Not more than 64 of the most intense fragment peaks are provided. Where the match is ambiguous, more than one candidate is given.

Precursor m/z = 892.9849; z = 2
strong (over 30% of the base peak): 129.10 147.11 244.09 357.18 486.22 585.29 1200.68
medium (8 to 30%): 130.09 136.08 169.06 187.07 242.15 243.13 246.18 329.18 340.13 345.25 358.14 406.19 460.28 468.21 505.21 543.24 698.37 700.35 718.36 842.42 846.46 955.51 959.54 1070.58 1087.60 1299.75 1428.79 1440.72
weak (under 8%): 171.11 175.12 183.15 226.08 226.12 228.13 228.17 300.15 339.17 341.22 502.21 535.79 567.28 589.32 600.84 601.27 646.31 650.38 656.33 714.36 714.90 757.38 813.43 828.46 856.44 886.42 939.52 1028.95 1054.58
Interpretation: (ac)-SGGLEVLQLKEEDVVK, almost certain, 99%
Calculated monoisotopic mass: 1783.9567 Da; Cleavages seen: 15 of 15; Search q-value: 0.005; Precursor neutral mass: 1783.955 Da; Stretches of unproven order: none
Ions assigned: 129.10: y1-H2O, 130.09: y1-NH3, 147.11: y1, 169.06: b2-H2O, 171.11: internal-GL, 187.07: b2, 226.08: b3-H2O, 228.13: internal-GGL, 228.17: y2-H2O, 242.15: internal-LQ, 243.13: internal-LE, 244.09: b3, 246.18: y2, 300.15: internal-GLE, 329.18: a4, 339.17: b4-H2O, 341.22: internal-VLQ, 345.25: y3, 357.18: b4, 460.28: y4, 468.21: b5-H2O, 486.22: b5, 502.21: internal-KEED, 535.79: y9-NH3++, 567.28: b6-H2O, 585.29: b6, 589.32: y5, 600.84: y10++, 650.38: y11++, 698.37: b7, 700.35: y6-H2O, 714.90: y12++, 718.36: y6, 828.46: y15++, 846.46: y7, 959.54: y8, 1070.58: y9-NH3, 1087.60: y9, 1200.68: y10, 1299.75: y11, 1428.79: y12, 1440.72: b13

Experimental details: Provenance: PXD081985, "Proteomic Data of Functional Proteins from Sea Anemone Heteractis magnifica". Proteins of the sea anemone Heteractis magnifica tentacle and column were profiled by integrating transcriptome and shotgun proteomics to catalogue venom and functional protein families. This deposit holds tissue proteome runs; the tissues were compared descriptively. The sample: organism: Heteractis magnifica; material: tentacle tissue. Protease for the digest: trypsin. Acquisition: HCD on Q Exactive.